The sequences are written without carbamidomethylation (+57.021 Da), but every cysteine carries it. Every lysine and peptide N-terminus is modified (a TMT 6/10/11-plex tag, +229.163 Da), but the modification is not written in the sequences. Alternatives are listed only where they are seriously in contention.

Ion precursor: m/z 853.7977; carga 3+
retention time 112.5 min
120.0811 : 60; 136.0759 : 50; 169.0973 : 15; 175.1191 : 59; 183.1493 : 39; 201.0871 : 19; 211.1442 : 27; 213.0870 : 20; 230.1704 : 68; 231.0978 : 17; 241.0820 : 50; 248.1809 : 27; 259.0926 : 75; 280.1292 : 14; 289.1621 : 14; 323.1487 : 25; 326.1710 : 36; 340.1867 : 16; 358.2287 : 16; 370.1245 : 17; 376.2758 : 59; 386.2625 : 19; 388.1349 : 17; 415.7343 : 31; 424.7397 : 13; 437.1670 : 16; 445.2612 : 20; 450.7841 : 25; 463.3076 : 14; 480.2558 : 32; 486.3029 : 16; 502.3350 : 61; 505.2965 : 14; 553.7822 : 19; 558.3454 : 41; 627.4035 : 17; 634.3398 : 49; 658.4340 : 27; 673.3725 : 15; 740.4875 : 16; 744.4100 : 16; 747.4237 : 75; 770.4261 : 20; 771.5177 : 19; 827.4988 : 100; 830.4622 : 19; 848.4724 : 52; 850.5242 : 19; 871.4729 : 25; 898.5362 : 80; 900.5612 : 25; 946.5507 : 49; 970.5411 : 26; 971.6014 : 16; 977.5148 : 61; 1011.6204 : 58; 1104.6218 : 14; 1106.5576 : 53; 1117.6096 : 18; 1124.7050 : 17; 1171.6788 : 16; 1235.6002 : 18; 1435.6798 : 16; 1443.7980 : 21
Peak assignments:
827.50: y7
898.54: y8
747.42: b4
230.17: intact tag
977.51: b6
502.34: y4
120.08: F immonium
175.12: y1
1011.62: y9
1106.56: b7
848.47: b5
634.34: b3
326.17: int. PLD
830.46: b5-H2O
1235.60: b8
370.12: int. EEE-H2O
1124.71: y10
388.13: int. EEE
358.23: b1
1435.68: b10
505.30: b2
Proposed peptide: QFELTEEEEALIAPLDLLTR - almost certain
Modifications: only the fixed ones
Explained intensity: 47%
Backbone bonds with an ion: 14 of 19
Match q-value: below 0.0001
Observed mass: 2558.371 Da
Residues the ladder does not order: E9-A10, P14-D16, L17-T19

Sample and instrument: The biological material was derived from Synechococcus elongatus PCC 7942 = FACHB-805. Digested with trypsin. Acquired on Q Exactive HF.